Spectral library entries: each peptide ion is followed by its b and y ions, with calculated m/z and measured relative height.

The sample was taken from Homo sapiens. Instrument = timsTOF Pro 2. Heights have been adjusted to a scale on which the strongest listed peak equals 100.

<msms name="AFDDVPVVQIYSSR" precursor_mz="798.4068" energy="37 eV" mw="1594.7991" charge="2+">
<mz>262.151 334.140 349.183 449.167 512.246 548.235 625.330 645.288 744.356 753.389 843.425 852.457 951.526 971.483 1048.579 1147.647 1247.631 1262.674 1377.701</mz>
<intensity>18 15 17 54 3 88 11 17 7 34 6 26 15 6 100 7 3 5 11</intensity>
<assignment>"y2" "b3" "y3" "b4" "y4" "b5" "y5" "b6" "b7" "y6" "b8" "y7" "y8" "b9" "y9" "y10" "b11" "y11" "y12"</assignment>
</msms>

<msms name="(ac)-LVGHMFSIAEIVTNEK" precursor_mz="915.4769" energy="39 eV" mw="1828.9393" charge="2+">
<mz>590.314 727.360 814.392 832.441 903.478 927.476 1016.562 1103.594 1127.555</mz>
<intensity>100 47 61 70 27 53 27 27 14</intensity>
<assignment>"y5" "b6" "b7" "y7" "y8" "b8" "y9" "y10" "b10"</assignment>
</msms>

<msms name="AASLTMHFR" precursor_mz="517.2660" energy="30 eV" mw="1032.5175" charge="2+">
<mz>230.114 322.187 343.198 444.245 459.246 575.286 590.287 691.334 712.345 804.419 891.451 962.488</mz>
<intensity>19 15 17 13 9 6 43 100 6 41 63 2</intensity>
<assignment>"b3" "y2" "b4" "b5" "y3" "b6" "y4" "y5" "b7" "y6" "y7" "y8"</assignment>
</msms>

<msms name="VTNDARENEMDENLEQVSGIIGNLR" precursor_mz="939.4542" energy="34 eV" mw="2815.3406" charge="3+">
<mz>402.246 430.193 459.267 572.352 593.333 657.331 685.436 702.788 742.457 759.810 771.418 816.352 829.489 880.873 928.557 944.903 994.437 1029.460 1037.953 1056.616 1066.464 1123.005 1179.547 1185.659 1265.080 1308.620 1412.786</mz>
<intensity>41 40 46 33 32 57 42 21 66 51 20 38 77 100 52 58 22 21 46 29 36 42 32 14 44 18 36</intensity>
<assignment>"y3" "b4" "y4" "y5" "y11++" "b6" "y6" "b12++" "y7" "b13++" "y14++" "b14++" "y8" "b15++" "y9" "b16++" "b17++" "b9" "b18++" "y10" "b19++" "b20++" "b21++" "y11" "b23++" "y23++" "y13"</assignment>
</msms>

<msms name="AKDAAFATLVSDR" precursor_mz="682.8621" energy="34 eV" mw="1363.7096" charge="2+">
<mz>290.146 315.166 377.178 457.241 476.246 589.330 604.309 675.346 690.378 761.415 776.394 889.478 908.484 979.521 988.546 1050.558 1075.578 1165.585 1190.605</mz>
<intensity>35 81 58 44 42 20 36 77 76 65 85 21 64 100 53 12 10 55 26</intensity>
<assignment>"y2" "b3" "y3" "b5" "y4" "y5" "b6" "b7" "y6" "y7" "b8" "b9" "y8" "y9" "b10" "y10" "b11" "y11" "b12"</assignment>
</msms>

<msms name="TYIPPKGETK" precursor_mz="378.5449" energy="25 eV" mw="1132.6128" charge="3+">
<mz>248.160 265.118 330.190 377.203 378.202 378.716 379.216 434.225 494.261 562.320 659.372 756.425 757.424</mz>
<intensity>59 38 40 5 54 100 50 33 23 21 57 35 37</intensity>
<assignment>"y2" "b2" "y6++" "y3" "b3" "y7++" "b7++" "y4" "b9++" "y5" "y6" "y7" "b7"</assignment>
</msms>

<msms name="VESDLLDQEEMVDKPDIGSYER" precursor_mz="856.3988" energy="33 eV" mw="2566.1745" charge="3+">
<mz>316.150 544.261 590.286 657.345 769.861 816.377 834.383 898.412 955.925 1012.467 1126.523 1170.039 1197.039 1234.560 1278.632 1503.652</mz>
<intensity>40 49 46 100 68 8 40 10 33 53 38 55 10 45 16 19</intensity>
<assignment>"b3" "b5" "y10++" "b6" "y13++" "b14++" "y14++" "y15++" "y16++" "y17++" "y19++" "y20++" "b21++" "y21++" "y11" "b13"</assignment>
</msms>

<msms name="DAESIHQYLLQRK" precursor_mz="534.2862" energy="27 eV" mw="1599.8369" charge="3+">
<mz>303.214 316.114 403.146 410.756 431.272 474.785 543.314 544.357 599.856 643.372 653.289 657.441 707.894 727.873 743.412 781.348 820.504 944.411 948.562 1057.495 1085.621</mz>
<intensity>11 11 4 11 15 9 43 20 18 85 6 17 100 10 20 5 22 5 3 9 7</intensity>
<assignment>"y2" "b3" "b4" "y6++" "y3" "y7++" "y8++" "y4" "y9++" "y10++" "b6" "y5" "y11++" "b12++" "y12++" "b7" "y6" "b8" "y7" "b9" "y8"</assignment>
</msms>

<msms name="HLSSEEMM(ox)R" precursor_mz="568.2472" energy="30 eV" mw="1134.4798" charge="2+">
<mz>251.150 338.182 554.257 683.299 798.312 885.344 998.428</mz>
<intensity>45 32 61 41 35 100 7</intensity>
<assignment>"b2" "b3" "b5" "b6" "y6" "y7" "y8"</assignment>
</msms>

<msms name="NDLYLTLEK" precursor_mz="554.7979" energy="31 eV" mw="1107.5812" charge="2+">
<mz>343.161 389.239 490.287 603.371 619.309 720.356 766.435 879.519 994.546</mz>
<intensity>67 74 25 24 100 38 55 11 34</intensity>
<assignment>"b3" "y3" "y4" "y5" "b5" "b6" "y6" "y7" "y8"</assignment>
</msms>

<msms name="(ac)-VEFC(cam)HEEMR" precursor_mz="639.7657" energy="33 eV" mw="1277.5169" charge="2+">
<mz>306.159 435.202 564.245 715.287 844.329 973.372</mz>
<intensity>35 42 100 59 6 42</intensity>
<assignment>"y2" "y3" "y4" "b5" "b6" "b7"</assignment>
</msms>

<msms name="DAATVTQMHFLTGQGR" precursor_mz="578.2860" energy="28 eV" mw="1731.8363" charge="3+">
<mz>258.108 359.156 417.220 458.243 518.268 523.764 559.272 587.793 631.352 638.317 687.851 738.375 773.893 778.421 779.870 809.412 915.480 1046.520 1174.579</mz>
<intensity>45 28 38 25 33 9 21 41 17 49 67 100 64 35 12 28 33 15 14</intensity>
<assignment>"b3" "b4" "y4" "y8++" "y5" "y9++" "b6" "y10++" "y6" "y11++" "y12++" "y13++" "y14++" "y7" "b15++" "y15++" "y8" "y9" "y10"</assignment>
</msms>

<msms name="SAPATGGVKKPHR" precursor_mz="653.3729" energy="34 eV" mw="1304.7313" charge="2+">
<mz>409.231 537.326 641.325 665.421 764.489 821.510 878.532 897.515 979.580 1050.617</mz>
<intensity>100 43 60 62 23 45 59 43 81 57</intensity>
<assignment>"y3" "y4" "b8" "y5" "y6" "y7" "y8" "b10" "y9" "y10"</assignment>
</msms>